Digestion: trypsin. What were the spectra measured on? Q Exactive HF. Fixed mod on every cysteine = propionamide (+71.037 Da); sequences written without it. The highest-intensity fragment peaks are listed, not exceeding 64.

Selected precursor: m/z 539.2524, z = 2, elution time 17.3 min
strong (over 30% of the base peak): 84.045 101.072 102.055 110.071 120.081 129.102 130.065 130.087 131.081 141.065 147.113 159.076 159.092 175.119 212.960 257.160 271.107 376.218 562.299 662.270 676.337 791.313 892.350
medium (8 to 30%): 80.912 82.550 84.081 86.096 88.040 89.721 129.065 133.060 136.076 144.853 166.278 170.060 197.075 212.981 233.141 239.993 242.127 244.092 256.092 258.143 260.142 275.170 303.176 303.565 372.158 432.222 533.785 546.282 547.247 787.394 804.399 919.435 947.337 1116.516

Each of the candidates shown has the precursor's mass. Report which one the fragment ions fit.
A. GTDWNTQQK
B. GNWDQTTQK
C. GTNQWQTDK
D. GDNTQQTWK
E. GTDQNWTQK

E, that is, GTDQNWTQK. How many b and y ions does each candidate match? 5 for A, 3 for B, 3 for C, 2 for D and 8 for E.

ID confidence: 0.99
Identified fragments:
ion	m/z
imm Q-NH3	84.045
imm K-NH3	84.081
imm D	88.040
imm Q	101.072
y1-H2O	129.102
y1-NH3	130.087
a2	131.081
b2-H2O	141.065
y1	147.113
b2	159.076
imm W	159.092
b3-H2O	256.092
y2-H2O	257.160
y2-NH3	258.143
y2	275.170
y3	376.218
y4	562.299
y5	676.337
y6	804.399
y7	919.435
Likely interfering peptide: WTEDDEQR (2+, m/z 539.72): y1 175.119, y2 303.176, y3 432.222, y4 547.247, y5 662.270, y6 791.313